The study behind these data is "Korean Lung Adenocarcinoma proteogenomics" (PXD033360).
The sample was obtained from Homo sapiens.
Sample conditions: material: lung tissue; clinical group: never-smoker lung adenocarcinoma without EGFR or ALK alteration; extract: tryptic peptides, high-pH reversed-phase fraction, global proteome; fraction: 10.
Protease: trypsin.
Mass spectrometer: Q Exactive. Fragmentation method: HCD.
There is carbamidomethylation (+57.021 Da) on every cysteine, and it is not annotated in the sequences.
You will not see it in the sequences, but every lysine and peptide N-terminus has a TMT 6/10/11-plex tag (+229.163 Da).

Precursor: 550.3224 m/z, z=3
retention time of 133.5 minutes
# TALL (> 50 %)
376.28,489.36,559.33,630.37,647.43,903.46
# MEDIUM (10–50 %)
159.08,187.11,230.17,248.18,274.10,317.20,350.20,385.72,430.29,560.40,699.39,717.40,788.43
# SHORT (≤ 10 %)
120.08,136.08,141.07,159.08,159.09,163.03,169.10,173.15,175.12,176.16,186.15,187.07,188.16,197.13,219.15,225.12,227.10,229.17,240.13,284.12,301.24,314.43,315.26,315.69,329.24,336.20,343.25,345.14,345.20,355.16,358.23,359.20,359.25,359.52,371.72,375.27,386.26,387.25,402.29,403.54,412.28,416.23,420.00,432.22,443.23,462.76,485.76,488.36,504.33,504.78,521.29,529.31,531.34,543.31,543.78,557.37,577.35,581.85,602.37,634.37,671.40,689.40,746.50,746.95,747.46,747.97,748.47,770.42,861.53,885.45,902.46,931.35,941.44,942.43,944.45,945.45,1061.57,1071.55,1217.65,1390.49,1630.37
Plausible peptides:
  SIEASADVSALK, firm
PTMs: only the fixed ones
Molecular formula: C66[13C]8H127N15[15N]2O24
Theoretical neutral mass: 1647.9449 Da
Mass error: +0.3 ppm
Bond coverage: 11 of 11
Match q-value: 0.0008
Organism: Homo sapiens
Neutral mass: 1647.945 Da
Order taken from the database: none
Matched peaks: int AS-H2O (141.07); int AS (159.08); int VS-H2O (169.10); int AD (187.07); int VS (187.11); whole tag (230.17); int SAD (274.10); b1 (317.20); int ASAD (345.14); y1-NH3 (359.25); y1 (376.28); a2 (402.29); b2-H2O (412.28); b2 (430.29); y2 (489.36); a3 (531.34); b3 (559.33); y3 (560.40); a4 (602.37); b4 (630.37); y4 (647.43); a5 (689.40); b5-H2O (699.39); b5 (717.40); y5 (746.50); b6-H2O (770.42); b6 (788.43); y6 (861.53); b7-H2O (885.45); b7 (903.46); b9-H2O (1071.55)